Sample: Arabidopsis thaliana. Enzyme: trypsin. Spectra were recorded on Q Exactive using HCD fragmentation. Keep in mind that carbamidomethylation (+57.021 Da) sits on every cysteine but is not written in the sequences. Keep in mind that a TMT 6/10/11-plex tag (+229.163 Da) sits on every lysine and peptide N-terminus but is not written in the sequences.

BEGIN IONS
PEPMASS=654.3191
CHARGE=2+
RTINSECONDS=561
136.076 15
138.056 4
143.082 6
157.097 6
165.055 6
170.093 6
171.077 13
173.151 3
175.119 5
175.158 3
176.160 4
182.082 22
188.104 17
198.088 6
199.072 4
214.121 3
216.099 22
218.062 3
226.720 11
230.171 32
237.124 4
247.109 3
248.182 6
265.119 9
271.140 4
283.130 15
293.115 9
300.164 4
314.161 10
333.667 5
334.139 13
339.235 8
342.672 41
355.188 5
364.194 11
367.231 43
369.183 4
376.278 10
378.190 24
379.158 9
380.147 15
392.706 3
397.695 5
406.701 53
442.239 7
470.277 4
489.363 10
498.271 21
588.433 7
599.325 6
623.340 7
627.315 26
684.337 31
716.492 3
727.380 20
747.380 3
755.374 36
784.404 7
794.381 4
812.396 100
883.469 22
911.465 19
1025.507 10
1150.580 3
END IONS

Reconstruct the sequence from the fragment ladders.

Precursor record: m/z 654.3191 | charge 2+ | neutral mass 1306.624 Da.

b series, read from the N-terminus, starting from a proton (1.007):
b1 367.231: +366.224 = H with the terminal +229.16
b2 498.271: +131.040 = M
b3 627.315: +129.044 = E
b4 684.337: +57.022 = G
b5 755.374: +71.037 = A
b6 812.396: +57.022 = G
b7 911.465: +99.069 = V
b8 1025.507: +114.042 = N
MH+ minus water minus the last b ion: 264.11 = a mass that would fit T + Y

These singly charged ions give only part of the sequence: HMEGAGVN[gap 264.11].

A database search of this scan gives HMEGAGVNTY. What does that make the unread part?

Gap 264.11 -> TY (264.111)
Whole peptide: calculated 1306.618 Da, measured 1306.624.

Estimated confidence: 0.90
Fragment assignments: 182.082 -> y1, 283.130 -> y2, 367.231 -> b1, 498.271 -> b2, 627.315 -> b3, 684.337 -> b4, 755.374 -> b5, 378.190 -> b5^2, 812.396 -> b6, 406.701 -> b6^2, 911.465 -> b7, 1025.507 -> b8, 265.119 -> y2-H2O, 379.158 -> y3-H2O, 380.147 -> y3-NH3, 369.183 -> b5-H2O^2, 794.381 -> b6-H2O, 397.695 -> b6-H2O^2, 339.235 -> a1, 470.277 -> a2, 599.325 -> a3, 727.380 -> a5, 784.404 -> a6, 883.469 -> a7, 157.097 -> internal GV, 188.104 -> internal NT-CO, 198.088 -> internal NT-H2O, 214.121 -> internal VN, 216.099 -> internal NT, 271.140 -> internal GVN, 136.076 -> Imm-Y, 230.171 -> tag ion